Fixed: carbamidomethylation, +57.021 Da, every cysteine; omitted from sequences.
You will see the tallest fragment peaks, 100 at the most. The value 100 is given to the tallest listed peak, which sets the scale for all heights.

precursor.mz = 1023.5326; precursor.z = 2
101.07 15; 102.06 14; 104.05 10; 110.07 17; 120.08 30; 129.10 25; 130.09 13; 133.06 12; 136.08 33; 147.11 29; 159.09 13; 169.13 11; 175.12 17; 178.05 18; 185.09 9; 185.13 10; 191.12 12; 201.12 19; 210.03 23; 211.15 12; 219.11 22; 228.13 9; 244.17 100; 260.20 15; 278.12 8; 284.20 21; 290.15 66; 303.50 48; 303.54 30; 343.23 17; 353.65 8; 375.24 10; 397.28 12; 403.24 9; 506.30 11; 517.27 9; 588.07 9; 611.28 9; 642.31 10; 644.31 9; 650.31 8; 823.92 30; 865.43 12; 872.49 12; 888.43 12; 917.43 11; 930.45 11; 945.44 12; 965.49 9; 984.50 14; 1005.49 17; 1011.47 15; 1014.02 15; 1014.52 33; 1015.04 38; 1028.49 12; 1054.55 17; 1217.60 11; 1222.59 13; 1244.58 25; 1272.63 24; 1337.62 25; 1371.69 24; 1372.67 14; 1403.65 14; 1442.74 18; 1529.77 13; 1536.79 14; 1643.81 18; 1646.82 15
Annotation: 120.08: imm(F) | 129.10: y1-H2O | 130.09: y1-NH3 | 136.08: imm(Y) | 147.11: y1 | 159.09: imm(W) | 185.13: internal-AL | 191.12: a2 | 219.11: b2 | 228.13: internal-LN | 244.17: y2 | 290.15: b3 | 343.23: y3 | 375.24: a4 | 403.24: b4 | 506.30: y4 | 517.27: b5 | 1014.52: p-H2O++ | 1054.55: y10 | 1272.63: y11 | 1371.69: y12 | 1442.74: y13 | 1529.77: y14 | 1643.81: y15
Candidate: FAALNSAVW(diox)SGGSFIYVPK
Reliability: 0.90
Mods: dioxidation on W9 | Formula: C97H140N22O27 | Monoisotopic mass: 2045.0258 Da | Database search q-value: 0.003 | Precursor neutral mass: 2045.051 Da

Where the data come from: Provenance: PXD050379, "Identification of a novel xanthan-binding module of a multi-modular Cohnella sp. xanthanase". Organism of origin: Cohnella sp. Sample conditions: strain: 56 VKM B-36720; genome: JAZDQE000000000; material: culture supernatant (secretome); extract: in-gel tryptic digest. Digestion protease: trypsin. The mass spectrometer used was Q Exactive HF, with HCD as the fragmentation method.